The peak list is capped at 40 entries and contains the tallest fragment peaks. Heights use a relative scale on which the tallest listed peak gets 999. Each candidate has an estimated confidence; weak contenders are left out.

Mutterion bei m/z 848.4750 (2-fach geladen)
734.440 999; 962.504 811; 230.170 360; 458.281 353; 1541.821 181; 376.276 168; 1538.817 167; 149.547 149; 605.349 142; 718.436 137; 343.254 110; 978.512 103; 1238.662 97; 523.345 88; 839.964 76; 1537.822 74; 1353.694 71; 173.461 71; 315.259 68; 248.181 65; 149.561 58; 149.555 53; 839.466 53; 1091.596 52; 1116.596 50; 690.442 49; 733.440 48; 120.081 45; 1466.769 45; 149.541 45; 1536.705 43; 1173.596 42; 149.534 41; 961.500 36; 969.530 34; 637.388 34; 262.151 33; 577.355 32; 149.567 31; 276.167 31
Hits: {"[TMT6plex]-LDFIEDPNFK[TMT6plex]": 0.99}
Modifications: a TMT 6/10/11-plex tag on the N-terminus and a TMT 6/10/11-plex tag on K10
Precursor mass error: +4.1 ppm
Matched intensity: 76%
Bonds covered: 8 of 9
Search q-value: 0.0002
From protein: Voltage-dependent calcium channel subunit alpha-2/delta-2 (CACNA2D2, Q9NY47)
Residues whose order the peaks leave open: E5-D6
Identified fragments: 120.08 (immonium F), 230.17 (whole tag), 315.26 (a1), 343.25 (b1), 376.28 (y1), 458.28 (b2), 523.35 (y2), 577.36 (a3), 605.35 (b3), 637.39 (y3), 690.44 (a4), 718.44 (b4), 734.44 (y4), 839.47 (parent-H2O++), 839.96 (parent-NH3++), 962.50 (b6), 978.51 (y6), 1091.60 (y7), 1173.60 (b8), 1238.66 (y8), 1353.69 (y9)

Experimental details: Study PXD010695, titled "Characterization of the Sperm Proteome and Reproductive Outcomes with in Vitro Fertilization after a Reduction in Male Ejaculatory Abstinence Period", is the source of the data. Sample organism: Homo sapiens. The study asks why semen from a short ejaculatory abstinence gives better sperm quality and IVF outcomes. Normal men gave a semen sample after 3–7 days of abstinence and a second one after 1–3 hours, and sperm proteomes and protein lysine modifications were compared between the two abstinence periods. The sample: material: sperm from semen; clinical group: normal. Peptides were produced with trypsin as the protease. Which instrument and fragmentation? Orbitrap Fusion and HCD.